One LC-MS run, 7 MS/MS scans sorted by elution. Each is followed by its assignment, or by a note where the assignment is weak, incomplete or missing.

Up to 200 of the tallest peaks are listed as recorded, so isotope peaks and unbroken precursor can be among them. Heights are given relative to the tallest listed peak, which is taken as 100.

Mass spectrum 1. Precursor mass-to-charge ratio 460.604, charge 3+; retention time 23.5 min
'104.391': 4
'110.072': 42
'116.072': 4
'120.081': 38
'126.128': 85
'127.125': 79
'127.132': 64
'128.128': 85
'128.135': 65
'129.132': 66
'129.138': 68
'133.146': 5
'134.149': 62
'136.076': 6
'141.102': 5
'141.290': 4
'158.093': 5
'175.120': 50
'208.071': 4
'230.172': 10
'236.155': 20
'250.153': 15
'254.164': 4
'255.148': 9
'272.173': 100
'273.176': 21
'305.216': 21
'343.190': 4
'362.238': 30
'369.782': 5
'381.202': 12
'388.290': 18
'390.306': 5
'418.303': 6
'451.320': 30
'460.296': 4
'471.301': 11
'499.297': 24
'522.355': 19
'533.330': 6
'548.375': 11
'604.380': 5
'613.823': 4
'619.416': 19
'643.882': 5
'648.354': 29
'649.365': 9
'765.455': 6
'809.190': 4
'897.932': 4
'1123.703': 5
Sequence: [TMTpro]-GHFDPAK[TMTpro]
Probability: 0.70
Peak identities:
Imm-H	110.072
Imm-F	120.081
reporter	126.128
reporter	127.125
reporter	127.132
reporter	128.128
reporter	128.135
reporter	129.132
reporter	129.138
reporter	133.146
reporter	134.149
b2++	250.153
cleaved tag	305.216
b1	362.238
b4++	381.202
y1	451.320
a2	471.301
b2	499.297
y2	522.355
y3	619.416

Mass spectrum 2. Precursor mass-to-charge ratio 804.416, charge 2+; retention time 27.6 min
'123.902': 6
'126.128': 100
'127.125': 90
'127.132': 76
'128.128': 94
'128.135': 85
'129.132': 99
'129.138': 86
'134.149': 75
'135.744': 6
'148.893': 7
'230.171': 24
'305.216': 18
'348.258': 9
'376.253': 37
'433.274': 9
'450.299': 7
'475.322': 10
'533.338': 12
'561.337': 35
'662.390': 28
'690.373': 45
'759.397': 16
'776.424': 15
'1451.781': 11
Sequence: unidentified

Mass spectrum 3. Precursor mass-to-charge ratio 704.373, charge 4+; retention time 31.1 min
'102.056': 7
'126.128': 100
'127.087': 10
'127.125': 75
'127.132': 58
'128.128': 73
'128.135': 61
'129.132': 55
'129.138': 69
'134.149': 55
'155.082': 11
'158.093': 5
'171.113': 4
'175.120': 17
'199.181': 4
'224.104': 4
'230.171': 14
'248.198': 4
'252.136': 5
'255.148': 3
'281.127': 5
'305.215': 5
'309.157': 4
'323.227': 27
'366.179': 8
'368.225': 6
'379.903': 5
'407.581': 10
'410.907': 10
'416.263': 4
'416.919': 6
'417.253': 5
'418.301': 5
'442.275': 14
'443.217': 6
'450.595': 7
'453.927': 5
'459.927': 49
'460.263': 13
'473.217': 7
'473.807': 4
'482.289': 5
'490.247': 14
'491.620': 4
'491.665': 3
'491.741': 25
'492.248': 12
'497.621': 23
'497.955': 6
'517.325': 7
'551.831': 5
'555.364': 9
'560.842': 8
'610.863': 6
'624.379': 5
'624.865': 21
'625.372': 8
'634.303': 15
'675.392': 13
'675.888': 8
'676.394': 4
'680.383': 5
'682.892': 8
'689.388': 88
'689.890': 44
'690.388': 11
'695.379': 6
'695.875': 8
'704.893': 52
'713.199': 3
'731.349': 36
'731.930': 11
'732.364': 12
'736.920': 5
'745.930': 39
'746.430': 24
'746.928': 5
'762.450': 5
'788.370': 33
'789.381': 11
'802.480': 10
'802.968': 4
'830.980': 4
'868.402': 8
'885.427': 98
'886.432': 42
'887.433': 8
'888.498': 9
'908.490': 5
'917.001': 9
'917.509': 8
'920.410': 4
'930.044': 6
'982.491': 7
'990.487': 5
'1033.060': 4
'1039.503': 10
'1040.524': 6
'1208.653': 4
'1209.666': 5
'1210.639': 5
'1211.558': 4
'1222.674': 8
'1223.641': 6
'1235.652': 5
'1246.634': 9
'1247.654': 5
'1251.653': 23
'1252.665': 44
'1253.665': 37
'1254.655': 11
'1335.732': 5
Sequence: not identified

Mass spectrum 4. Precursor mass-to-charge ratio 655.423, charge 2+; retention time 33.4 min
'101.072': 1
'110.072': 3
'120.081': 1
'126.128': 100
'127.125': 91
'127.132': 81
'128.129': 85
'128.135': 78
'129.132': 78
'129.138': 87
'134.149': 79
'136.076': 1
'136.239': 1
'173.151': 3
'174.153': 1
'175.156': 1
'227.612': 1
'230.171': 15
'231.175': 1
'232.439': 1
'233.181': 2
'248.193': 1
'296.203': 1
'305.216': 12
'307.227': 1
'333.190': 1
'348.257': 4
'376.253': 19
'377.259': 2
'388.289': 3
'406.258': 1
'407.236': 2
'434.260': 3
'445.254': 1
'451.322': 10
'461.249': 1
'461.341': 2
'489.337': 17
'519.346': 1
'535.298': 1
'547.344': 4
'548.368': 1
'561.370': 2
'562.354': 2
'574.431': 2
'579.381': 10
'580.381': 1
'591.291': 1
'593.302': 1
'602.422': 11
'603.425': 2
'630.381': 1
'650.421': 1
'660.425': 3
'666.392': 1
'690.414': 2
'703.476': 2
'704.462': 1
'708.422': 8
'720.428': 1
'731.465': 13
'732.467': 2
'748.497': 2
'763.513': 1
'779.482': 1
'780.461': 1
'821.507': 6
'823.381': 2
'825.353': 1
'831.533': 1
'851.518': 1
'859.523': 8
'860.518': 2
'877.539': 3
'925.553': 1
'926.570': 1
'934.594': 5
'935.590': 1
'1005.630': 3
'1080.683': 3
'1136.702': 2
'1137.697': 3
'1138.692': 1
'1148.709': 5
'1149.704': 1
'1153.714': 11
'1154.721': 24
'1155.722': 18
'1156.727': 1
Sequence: no peptide assigned

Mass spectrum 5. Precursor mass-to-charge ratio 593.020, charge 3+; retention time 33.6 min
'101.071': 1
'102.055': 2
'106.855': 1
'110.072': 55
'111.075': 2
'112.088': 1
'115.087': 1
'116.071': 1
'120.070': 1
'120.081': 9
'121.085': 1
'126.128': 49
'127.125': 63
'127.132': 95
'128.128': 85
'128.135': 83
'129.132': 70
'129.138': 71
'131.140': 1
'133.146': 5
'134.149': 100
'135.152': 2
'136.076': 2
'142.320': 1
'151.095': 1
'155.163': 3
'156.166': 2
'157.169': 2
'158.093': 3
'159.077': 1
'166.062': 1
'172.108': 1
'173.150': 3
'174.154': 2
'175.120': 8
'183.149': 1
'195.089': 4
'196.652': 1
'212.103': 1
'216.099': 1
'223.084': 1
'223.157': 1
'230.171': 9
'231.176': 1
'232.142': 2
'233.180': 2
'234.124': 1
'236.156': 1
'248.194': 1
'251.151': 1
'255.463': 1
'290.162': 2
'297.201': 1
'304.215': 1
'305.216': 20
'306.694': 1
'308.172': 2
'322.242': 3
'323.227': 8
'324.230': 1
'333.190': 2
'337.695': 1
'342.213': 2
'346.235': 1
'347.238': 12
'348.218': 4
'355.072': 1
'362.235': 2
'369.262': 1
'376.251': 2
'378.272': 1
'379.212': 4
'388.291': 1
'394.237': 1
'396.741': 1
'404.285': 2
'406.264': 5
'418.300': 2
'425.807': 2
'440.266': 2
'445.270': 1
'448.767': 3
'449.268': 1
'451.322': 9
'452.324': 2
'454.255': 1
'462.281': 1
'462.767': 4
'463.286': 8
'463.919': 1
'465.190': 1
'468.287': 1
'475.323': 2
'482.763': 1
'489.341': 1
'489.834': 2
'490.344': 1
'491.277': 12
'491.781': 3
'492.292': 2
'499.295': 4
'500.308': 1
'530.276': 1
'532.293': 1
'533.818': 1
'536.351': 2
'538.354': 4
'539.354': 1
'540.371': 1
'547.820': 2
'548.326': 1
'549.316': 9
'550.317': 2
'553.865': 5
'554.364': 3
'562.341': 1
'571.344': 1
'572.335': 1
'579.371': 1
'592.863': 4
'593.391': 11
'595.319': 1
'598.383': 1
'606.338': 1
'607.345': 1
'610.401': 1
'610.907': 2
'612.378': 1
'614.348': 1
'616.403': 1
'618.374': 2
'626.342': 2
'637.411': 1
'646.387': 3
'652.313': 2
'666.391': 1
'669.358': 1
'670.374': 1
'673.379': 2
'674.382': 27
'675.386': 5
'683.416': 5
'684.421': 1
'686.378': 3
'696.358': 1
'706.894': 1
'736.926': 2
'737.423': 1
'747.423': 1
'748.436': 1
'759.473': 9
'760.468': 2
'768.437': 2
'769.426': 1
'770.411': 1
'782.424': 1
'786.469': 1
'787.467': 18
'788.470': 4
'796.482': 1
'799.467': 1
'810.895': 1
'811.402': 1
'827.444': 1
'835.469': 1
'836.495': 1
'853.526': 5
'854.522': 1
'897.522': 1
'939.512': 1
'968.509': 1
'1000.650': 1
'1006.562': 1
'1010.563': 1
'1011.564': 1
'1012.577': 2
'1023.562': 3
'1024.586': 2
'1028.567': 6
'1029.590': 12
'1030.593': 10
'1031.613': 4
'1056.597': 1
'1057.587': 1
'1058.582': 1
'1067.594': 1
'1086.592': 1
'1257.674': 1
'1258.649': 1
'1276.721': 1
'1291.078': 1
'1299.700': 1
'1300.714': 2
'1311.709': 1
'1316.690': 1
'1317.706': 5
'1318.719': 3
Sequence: unknown

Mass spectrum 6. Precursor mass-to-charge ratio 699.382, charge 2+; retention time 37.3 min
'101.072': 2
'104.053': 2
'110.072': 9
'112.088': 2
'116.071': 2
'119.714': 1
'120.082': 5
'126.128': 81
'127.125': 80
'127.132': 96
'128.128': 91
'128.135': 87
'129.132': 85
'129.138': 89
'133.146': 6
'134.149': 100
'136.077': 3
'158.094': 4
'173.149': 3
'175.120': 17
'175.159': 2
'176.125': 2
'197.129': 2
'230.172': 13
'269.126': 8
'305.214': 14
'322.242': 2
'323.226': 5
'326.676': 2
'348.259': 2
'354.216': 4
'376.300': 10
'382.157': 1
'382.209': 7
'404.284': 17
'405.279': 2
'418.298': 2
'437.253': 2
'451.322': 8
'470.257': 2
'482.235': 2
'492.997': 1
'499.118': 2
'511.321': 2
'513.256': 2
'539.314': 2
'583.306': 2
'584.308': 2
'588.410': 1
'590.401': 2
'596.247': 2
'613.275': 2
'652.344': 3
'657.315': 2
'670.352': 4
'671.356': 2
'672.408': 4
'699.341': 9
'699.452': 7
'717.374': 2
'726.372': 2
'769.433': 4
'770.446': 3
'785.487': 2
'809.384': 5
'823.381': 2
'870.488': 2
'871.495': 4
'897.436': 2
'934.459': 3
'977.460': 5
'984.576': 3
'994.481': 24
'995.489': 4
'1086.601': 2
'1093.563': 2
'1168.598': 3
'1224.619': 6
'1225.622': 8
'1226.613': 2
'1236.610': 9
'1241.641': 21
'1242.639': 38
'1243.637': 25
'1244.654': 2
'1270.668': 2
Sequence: [TMTpro]-VPGNLMGSYR
Probability: 0.85
PTMs: a TMTpro tag on the N-terminus
Species: Mus musculus
Peak identities:
Imm-M	104.053
Imm-R-NH3	112.088
reporter	126.128
reporter	127.125
reporter	127.132
reporter	128.128
reporter	128.135
reporter	129.132
reporter	129.138
reporter	133.146
reporter	134.149
Imm-Y	136.077
y1-NH3	158.094
y1	175.120
y1 isotope	176.125
int. PGN	269.126
cleaved tag	305.214
int. PGNL	382.209
b1	404.284
y4	482.235
y5-NH3	596.247
y5	613.275
b4	672.408
y6	726.372
b5	785.487
y7-NH3	823.381
y8	897.436
y9-NH3	977.460
y9	994.481
y9 isotope	995.489

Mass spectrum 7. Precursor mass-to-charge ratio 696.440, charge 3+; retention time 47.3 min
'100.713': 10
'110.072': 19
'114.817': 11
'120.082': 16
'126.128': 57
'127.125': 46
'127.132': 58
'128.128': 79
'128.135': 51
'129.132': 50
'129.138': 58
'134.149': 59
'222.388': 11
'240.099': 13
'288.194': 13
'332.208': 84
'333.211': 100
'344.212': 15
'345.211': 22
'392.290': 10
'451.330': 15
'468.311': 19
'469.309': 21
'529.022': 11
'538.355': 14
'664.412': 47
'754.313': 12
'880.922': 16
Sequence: unassigned

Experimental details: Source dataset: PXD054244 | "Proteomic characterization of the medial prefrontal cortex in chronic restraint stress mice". The sample under study is from Mus musculus. Proteolysis was carried out with trypsin. Spectra from Orbitrap Fusion Lumos.